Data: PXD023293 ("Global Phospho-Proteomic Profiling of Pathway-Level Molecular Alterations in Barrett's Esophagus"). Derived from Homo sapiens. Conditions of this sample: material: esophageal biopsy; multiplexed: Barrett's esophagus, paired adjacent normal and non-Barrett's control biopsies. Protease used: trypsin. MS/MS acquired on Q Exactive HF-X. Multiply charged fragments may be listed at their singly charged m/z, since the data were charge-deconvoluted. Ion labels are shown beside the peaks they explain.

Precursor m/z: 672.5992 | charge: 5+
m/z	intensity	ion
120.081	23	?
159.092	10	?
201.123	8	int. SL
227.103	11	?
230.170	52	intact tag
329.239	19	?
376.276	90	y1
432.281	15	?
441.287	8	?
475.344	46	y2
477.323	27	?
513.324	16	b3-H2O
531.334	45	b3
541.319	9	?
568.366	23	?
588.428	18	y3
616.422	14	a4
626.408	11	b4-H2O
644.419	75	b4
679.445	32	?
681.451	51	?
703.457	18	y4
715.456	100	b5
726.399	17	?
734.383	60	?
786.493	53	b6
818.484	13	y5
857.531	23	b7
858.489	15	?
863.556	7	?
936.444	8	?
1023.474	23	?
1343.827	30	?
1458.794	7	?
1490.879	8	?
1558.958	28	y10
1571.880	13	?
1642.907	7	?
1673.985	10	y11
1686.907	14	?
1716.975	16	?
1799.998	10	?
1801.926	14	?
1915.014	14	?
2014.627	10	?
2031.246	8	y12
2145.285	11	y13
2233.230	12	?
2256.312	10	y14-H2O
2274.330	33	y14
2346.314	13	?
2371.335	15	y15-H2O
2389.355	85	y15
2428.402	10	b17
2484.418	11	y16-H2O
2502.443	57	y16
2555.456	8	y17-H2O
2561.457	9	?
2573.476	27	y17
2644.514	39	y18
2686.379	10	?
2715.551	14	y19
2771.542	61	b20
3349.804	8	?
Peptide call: [+229.1629]-LTSLAAALDENK[+229.1629]DGK[+229.1629]VNIDDLVK[+229.1629], probability 99%
Modifications: a TMT 6/10/11-plex tag on the N-terminus, a TMT 6/10/11-plex tag on K12, a TMT 6/10/11-plex tag on K15 and a TMT 6/10/11-plex tag on K23
Molecular formula: C137[13C]16H260N32[15N]4O46
Theoretical neutral mass: 3357.9531 Da
Precursor error: +1.9 ppm
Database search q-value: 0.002
Protein: Mitochondrial proton/calcium exchanger protein (LETM1, O95202)
Location: 668-690
Protein's organism: Homo sapiens
Neutral mass: 3357.960 Da
Order not fixed by the main ion series: L1-S3, G14-N17